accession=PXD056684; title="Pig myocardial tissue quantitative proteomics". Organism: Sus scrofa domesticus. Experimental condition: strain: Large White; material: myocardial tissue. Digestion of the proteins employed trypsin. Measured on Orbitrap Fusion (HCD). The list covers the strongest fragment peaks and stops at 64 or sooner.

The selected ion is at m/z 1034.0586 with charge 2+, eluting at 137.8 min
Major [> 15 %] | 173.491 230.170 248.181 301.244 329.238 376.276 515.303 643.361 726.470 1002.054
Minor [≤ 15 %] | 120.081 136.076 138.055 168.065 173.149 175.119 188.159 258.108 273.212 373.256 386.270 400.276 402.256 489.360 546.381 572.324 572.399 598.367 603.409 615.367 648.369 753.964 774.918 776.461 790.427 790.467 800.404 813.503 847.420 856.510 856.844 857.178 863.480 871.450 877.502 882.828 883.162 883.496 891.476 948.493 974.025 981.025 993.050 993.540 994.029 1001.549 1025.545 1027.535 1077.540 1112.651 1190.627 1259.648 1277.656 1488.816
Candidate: (+229.16)-VAN(+0.98)GAFTGEISP(+15.99)GMIK(+229.16) (0.70); else (+229.16)-VAN(+0.98)GAFTGEISPGM(+15.99)IK(+229.16) (0.25)
Precursor neutral mass: 2066.103 Da
Fragment assignments (first sequence):
y1 376.276
y2 489.360
y5 790.467
y6 877.502
b1 329.238
b2 400.276
b3 515.303
b4 572.324
b5 643.361
b6 790.427
b7 891.476
b8 948.493
b9 1077.540
b10 1190.627
b11 1277.656
b11-H2O 1259.648
a1 301.244
a5 615.367
a7 863.480
precursor-NH3 2+ 1025.545
int(SP(+15.99)G) 258.108
imm. F 120.081
whole tag 230.170